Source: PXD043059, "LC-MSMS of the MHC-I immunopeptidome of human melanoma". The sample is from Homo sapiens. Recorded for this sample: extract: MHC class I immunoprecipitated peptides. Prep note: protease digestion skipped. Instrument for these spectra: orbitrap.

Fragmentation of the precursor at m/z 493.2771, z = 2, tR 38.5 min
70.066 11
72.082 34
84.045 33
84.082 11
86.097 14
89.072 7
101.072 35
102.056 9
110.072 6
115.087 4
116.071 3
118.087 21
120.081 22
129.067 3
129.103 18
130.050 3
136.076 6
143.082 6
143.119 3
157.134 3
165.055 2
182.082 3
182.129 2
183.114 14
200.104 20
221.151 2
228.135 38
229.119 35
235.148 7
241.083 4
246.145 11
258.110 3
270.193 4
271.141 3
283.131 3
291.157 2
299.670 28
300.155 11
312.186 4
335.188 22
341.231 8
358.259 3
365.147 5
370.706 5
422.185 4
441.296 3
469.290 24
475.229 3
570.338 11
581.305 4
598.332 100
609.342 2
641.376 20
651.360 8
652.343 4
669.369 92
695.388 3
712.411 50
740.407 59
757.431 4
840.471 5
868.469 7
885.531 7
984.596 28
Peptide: RLAQEAAQV
Assignment confidence: confident
Modifications: none; Chemical formula: C41H72N14O14; Calculated monoisotopic mass: 984.5352 Da; Precursor mass error: +4.5 ppm; Share of listed intensity explained: 80%; Bond coverage: 7 of 8; Protein: Rhophilin-1 (RHPN1, Q8TCX5); Taxon: Homo sapiens; Observed mass: 984.540 Da; Order not fixed by the main ion series: R1-L2
Matched peaks: imm. V = 72.082; imm. E-18 = 84.045; imm. L/I = 86.097; imm. Q = 101.072; imm. E = 102.056; int(AA-28) = 115.087; y1 = 118.087; int(AA) = 143.082; int(AQ) = 200.104; y2-18 = 228.135; y2-17 = 229.119; b4^2 = 235.148; y2 = 246.145; int(QE) = 258.110; b2 = 270.193; int(AAQ) = 271.141; b5-17^2 = 291.157; b5^2 = 299.670; y3-17 = 300.155; b6^2 = 335.188; b3 = 341.231; b7^2 = 370.706; a4 = 441.296; b4 = 469.290; a5 = 570.338; b5-17 = 581.305; b5 = 598.332; a6 = 641.376; b6-18 = 651.360; b6-17 = 652.343; b6 = 669.369; a7 = 712.411; b7 = 740.407; a8 = 840.471; b8 = 868.469